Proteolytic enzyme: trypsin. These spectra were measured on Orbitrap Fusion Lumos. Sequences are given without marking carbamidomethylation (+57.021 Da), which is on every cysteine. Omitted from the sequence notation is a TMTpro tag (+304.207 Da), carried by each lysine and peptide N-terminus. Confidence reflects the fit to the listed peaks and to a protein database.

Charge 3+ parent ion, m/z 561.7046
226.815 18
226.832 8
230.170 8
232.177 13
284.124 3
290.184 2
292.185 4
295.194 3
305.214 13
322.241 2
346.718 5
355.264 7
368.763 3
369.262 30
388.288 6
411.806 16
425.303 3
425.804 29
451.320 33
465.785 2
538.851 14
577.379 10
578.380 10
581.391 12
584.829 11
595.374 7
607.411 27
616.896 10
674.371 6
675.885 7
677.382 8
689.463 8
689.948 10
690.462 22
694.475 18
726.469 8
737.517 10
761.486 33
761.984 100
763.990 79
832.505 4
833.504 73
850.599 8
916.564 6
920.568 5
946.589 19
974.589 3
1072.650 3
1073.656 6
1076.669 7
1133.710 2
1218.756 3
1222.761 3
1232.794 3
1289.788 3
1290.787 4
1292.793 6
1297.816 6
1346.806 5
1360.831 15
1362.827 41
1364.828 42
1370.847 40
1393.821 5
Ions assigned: 451.320 (y1 +K), 607.411 (y3 +GV), 833.504 (y5 +PE), 946.589 (y6 +L), 737.517 (b1 +K), 369.262 (b1(2+)), 850.599 (b2 +L), 425.804 (b2(2+)), 538.851 (b4(2+) +PE), 1133.710 (b5 +G), 1232.794 (b6 +V), 616.896 (b6(2+)), 284.124 (int PEG), 305.214 (intact tag)
Peptide: KLPEGVK
Assignment confidence: 0.98
Modified residues: only the fixed ones; Theoretical neutral mass: 1682.0912 Da; Precursor mass error: +0.4 ppm; Matched intensity: 29%; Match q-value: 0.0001; Protein match: Cation:proton antiporter (B9G79_08715, A0A1Z3N8A6); Residues: 391-397; Protein's organism: Bdellovibrio bacteriovorus